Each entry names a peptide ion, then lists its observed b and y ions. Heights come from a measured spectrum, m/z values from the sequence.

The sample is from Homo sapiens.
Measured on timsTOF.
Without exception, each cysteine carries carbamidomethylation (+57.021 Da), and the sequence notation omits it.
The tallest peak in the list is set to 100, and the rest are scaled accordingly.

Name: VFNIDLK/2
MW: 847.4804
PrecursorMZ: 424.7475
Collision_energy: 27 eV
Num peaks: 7
260.197 36 y2+
361.187 69 b3+
375.224 43 y3+
488.308 82 y4+
602.351 90 y5+
702.382 42 b6+
749.419 100 y6+

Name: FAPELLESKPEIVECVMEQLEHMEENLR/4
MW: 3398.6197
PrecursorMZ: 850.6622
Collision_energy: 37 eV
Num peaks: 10
464.719 91 y7++
531.289 62 y4+
585.782 67 y9++
677.866 80 b12++
779.853 20 y12++
791.372 30 y6+
829.387 46 y13++
973.924 54 y15++
1051.513 35 b18++
1193.048 100 y19++

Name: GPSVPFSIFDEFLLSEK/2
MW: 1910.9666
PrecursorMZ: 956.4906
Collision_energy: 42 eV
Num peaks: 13
242.114 77 b3+
341.182 43 b4+
363.187 58 y3+
476.271 100 y4+
785.419 31 b8+
865.467 50 y7+
980.494 43 y8+
1047.515 32 b10+
1127.562 57 y9+
1240.646 67 y10+
1327.678 61 y11+
1549.794 46 b14+
1571.799 69 y13+

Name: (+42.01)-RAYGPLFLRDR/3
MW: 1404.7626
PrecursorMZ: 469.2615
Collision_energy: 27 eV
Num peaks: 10
353.703 40 y5++
410.245 40 y6++
433.219 33 b3+
446.247 42 y3+
559.331 27 y4+
587.294 100 b5+
700.378 28 b6+
706.399 53 y5+
819.484 30 y6+
847.446 62 b7+

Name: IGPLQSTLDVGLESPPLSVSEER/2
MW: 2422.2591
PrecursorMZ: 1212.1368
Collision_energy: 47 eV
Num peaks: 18
509.308 44 b5+
520.236 71 y4+
619.305 33 y5+
697.388 36 b7+
706.337 75 y6+
810.472 40 b8+
925.499 34 b9+
1013.526 100 y9+
1024.567 62 b10+
1081.589 81 b11+
1100.558 40 y10+
1229.601 27 y11+
1323.715 44 b13+
1342.685 56 y12+
1399.706 22 y13+
1410.747 50 b14+
1498.775 28 y14+
1613.802 84 y15+

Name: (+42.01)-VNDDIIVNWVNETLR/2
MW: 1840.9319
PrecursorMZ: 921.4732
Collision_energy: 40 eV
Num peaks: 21
288.203 12 y2+
371.156 23 b3+
389.251 32 y3+
486.183 100 b4+
518.293 26 y4+
599.267 83 b5+
632.336 34 y5+
712.351 68 b6+
731.405 41 y6+
811.420 15 b7+
917.484 29 y7+
925.463 11 b8+
1031.527 100 y8+
1111.542 14 b9+
1130.595 57 y9+
1210.610 6 b10+
1243.679 22 y10+
1356.763 11 y11+
1453.696 5 b12+
1471.790 7 y12+
1586.817 5 y13+

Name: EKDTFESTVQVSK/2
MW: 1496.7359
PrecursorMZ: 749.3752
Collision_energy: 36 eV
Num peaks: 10
373.172 55 b3+
461.272 66 y4+
560.340 41 y5+
621.288 52 b5+
661.388 58 y6+
748.420 22 y7+
750.330 100 b6+
877.463 39 y8+
1024.531 30 y9+
1125.579 19 y10+

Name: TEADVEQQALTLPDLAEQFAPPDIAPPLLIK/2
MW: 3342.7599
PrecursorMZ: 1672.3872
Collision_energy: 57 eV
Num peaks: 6
680.471 100 y6+
751.508 80 y7+
1085.511 47 b10+
1173.724 80 y11+
1186.559 51 b11+
1391.830 44 y13+

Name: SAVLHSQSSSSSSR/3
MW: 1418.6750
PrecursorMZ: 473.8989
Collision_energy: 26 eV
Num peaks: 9
508.288 44 b5+
523.247 73 y5+
525.234 91 y10++
581.776 69 y11++
610.279 34 y6+
631.310 100 y12++
666.829 65 y13++
697.311 72 y7+
810.410 41 b8+

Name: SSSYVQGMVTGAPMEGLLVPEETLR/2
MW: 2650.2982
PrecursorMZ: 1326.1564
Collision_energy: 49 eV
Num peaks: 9
652.294 51 b6+
744.389 97 y6+
843.457 52 y7+
939.424 26 b9+
956.541 96 y8+
1040.472 100 b10+
1097.493 23 b11+
1168.530 36 b12+
1483.782 45 y13+

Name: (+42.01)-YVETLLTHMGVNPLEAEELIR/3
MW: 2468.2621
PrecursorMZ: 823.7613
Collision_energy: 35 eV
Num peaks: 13
594.292 81 b10++
641.854 66 y11++
648.324 100 b5+
735.885 90 y13++
749.374 49 b13++
804.414 60 y14++
805.916 39 b14++
859.452 82 y7+
862.456 38 b7+
911.480 67 y16++
972.536 34 y8+
1187.577 34 b10+
1497.741 35 b13+

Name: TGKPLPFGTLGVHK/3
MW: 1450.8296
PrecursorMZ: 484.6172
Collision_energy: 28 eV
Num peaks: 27
249.158 15 b5++
277.176 31 y5++
284.172 16 y2+
287.171 15 b3+
297.684 20 b6++
327.700 26 y6++
383.240 13 y3+
384.224 24 b4+
440.262 21 y4+
450.253 11 b9++
478.272 30 y9++
497.308 38 b5+
534.814 26 y10++
535.306 7 b11++
553.346 32 y5+
583.340 11 y11++
594.361 38 b6+
647.388 10 y12++
653.369 17 b13++
654.393 25 y6+
675.898 20 y13++
711.415 100 y7+
741.429 28 b7+
798.451 16 b8+
858.483 51 y8+
899.499 13 b9+
955.536 11 y9+

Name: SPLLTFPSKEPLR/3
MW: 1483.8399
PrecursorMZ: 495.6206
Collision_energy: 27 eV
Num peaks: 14
365.216 37 y6++
385.256 40 y3+
411.260 42 b4+
413.743 76 y7++
487.277 71 y8++
514.298 39 y4+
537.801 44 y9++
594.343 90 y10++
642.393 35 y5+
650.885 100 y11++
699.411 26 y12++
729.425 29 y6+
826.478 66 y7+
843.461 27 b8+